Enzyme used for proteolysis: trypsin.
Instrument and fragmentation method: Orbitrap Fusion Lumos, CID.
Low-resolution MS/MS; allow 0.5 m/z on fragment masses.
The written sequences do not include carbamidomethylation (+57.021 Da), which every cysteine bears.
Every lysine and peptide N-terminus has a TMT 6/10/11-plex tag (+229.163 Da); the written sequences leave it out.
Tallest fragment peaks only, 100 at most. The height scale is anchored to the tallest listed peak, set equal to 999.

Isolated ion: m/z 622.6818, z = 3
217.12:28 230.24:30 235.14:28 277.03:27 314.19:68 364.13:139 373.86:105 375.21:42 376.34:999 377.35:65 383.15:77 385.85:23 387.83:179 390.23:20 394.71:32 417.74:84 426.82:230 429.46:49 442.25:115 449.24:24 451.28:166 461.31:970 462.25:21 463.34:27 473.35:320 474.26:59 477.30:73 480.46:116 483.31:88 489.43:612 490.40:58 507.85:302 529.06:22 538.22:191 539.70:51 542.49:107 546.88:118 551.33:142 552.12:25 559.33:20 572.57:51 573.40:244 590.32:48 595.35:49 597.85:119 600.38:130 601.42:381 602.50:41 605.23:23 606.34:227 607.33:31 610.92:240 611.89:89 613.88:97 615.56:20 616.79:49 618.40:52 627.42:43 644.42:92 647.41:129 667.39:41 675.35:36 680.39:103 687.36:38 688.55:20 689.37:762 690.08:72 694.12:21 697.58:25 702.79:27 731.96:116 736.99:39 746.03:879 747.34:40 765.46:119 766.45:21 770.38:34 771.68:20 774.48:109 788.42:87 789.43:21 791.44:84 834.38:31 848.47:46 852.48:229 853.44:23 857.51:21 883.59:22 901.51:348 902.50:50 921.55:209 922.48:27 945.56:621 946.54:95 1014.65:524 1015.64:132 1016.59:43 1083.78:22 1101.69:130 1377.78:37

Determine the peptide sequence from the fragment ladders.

The neutral mass is 1865.024 Da for the 3+ precursor at m/z 622.6818.

From the C-terminus, the y series, with water plus one proton (19.018) as its origin:
y1 376.34: +357.32 = K(+229.16)
y2 489.43: +113.09 = L/I
y3 618.40: +128.97 = E
y4 765.46: +147.06 = possibly F, or M(+15.99)
y5 852.48: +87.02 = S
The last y ion falls 1013.55 short of MH+, which corresponds to an open gap

Reading from the N-terminal end, the b series starts at a proton (1.007):
b? 687.36: +686.35 = an open gap
b? 788.42: +101.06 = T
b? 901.51: +113.09 = L/I
b? 1014.65: +113.14 = L/I
b? 1101.69: +87.04 = S
b? 1377.78: +276.09 = a gap that fits E + F, or E + M(+15.99), or L/I + Y (order open)
From: last b ion; to: whole peptide (MH+ - H2O); difference: 470.24 = a gap that fits K(+229.16) + L/I (order open)

Combined: [686.35]TLLS[147.06]ELK. These steps give only the mass of each gap. L stands for leucine or isoleucine, which have the same mass.

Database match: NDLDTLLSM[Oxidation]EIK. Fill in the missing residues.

[TMT6plex]-NDLD weighs 686.344, for the gap of 686.35.
M[Oxidation] weighs 147.035, for the gap of 147.06.
Whole peptide: calculated 1865.022 Da, measured 1865.024.

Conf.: 99%
Matched peaks:
| m/z | ion |
|---|---|
| 376.34 | y1 |
| 377.35 | y1 13C |
| 426.82 | y5(2+) |
| 442.25 | b2-NH3 or b6-H2O(2+) |
| 451.28 | b6(2+) |
| 483.31 | y6(2+) |
| 489.43 | y2 |
| 490.40 | y2 13C |
| 507.85 | b7(2+) |
| 542.49 | b8-H2O(2+) |
| 551.33 | b8(2+) |
| 590.32 | y8(2+) |
| 600.38 | y3-H2O |
| 601.42 | y3-NH3 |
| 602.50 | y3-NH3 13C |
| 618.40 | y3 |
| 680.39 | b10-H2O(2+) |
| 687.36 | b4 |
| 688.55 | b4 13C |
| 689.37 | b10(2+) |
| 746.03 | b11(2+) |
| 765.46 | y4 |
| 766.45 | y4 13C |
| 788.42 | b5 |
| 789.43 | b5 13C |
| 852.48 | y5 |
| 853.44 | y5 13C |
| 901.51 | b6 |
| 902.50 | b6 13C |
| 1014.65 | b7 |
| 1015.64 | b7 13C |
| 1101.69 | b8 |
| 1377.78 | b10 |